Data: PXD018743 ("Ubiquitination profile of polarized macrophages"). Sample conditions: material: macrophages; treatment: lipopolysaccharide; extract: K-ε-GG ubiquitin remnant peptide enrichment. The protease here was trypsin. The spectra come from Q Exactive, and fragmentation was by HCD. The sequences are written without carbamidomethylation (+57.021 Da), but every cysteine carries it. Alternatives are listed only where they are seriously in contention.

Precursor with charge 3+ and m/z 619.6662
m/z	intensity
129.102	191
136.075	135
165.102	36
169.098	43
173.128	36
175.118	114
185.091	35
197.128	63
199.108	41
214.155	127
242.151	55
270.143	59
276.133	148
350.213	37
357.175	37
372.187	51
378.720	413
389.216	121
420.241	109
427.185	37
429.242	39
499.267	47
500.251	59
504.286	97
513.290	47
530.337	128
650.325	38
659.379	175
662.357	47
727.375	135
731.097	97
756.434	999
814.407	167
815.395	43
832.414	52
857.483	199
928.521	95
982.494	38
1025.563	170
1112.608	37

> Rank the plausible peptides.
QLFQLDSPATPEK(+114.04)IR [high, 99%]

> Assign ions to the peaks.
m/z 169.098: int PA
m/z 175.118: y1+
m/z 185.091: int SP
m/z 199.108: int TP
m/z 214.155: a2+
m/z 242.151: b2+
m/z 270.143: int PAT
m/z 276.133: int FQ
m/z 357.175: int QLD
m/z 372.187: b3-NH3+
m/z 378.720: y5++
m/z 389.216: b3+
m/z 420.241: y6-H2O++
m/z 429.242: y6++
m/z 499.267: b4-H2O+
m/z 500.251: b4-NH3+
m/z 504.286: y8-H2O++
m/z 513.290: y8++
m/z 530.337: y3+
m/z 659.379: y4+
m/z 662.357: y11-NH3++
m/z 727.375: b6-H2O+
m/z 756.434: y5+
m/z 814.407: b7-H2O+
m/z 815.395: b7-NH3+
m/z 832.414: b7+
m/z 857.483: y6+
m/z 928.521: y7+
m/z 982.494: b9-H2O+
m/z 1025.563: y8+
m/z 1112.608: y9+

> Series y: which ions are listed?
y1, y3, y4, y5, y6, y7, y8 and y9.

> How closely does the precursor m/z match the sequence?
The mass error is -1.3 ppm, as the calculated m/z is 619.6670.

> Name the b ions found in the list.
b2, b3 and b7.